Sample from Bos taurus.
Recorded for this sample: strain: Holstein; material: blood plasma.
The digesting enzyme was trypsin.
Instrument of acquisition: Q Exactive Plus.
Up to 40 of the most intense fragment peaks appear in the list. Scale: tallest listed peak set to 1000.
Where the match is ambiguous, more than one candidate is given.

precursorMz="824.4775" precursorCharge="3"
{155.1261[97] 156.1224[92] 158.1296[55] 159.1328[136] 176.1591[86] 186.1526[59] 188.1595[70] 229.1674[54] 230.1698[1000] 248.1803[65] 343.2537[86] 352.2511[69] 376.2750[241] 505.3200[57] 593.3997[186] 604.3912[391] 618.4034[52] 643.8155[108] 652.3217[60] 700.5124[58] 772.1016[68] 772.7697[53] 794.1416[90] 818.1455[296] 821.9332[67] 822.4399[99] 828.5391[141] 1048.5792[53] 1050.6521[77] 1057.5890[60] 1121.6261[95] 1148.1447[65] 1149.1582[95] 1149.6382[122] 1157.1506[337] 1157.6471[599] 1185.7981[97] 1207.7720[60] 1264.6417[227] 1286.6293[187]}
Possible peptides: {"[TMT6plex]-LK[TMT6plex]EC[Carbamidomethyl]C[Carbamidomethyl]DK[TMT6plex]PLLEK[TMT6plex], carrying a sodium ion in place of a proton (+21.982 Da) at an undetermined site": 0.90}
Species: Bos taurus
Precursor neutral mass: 2470.411 Da
Peak identities: whole tag = 230.1698; y1 = 376.2750; b6 = 1286.6293; y6++ = 593.3997; y5 = 828.5391; b6++ = 643.8155; b7++ = 822.4399; y6 = 1185.7981; b1 = 343.2537; y9++ = 821.9332; b2 = 700.5124; y2 = 505.3200; b11++ = 1048.5792; y3 = 618.4034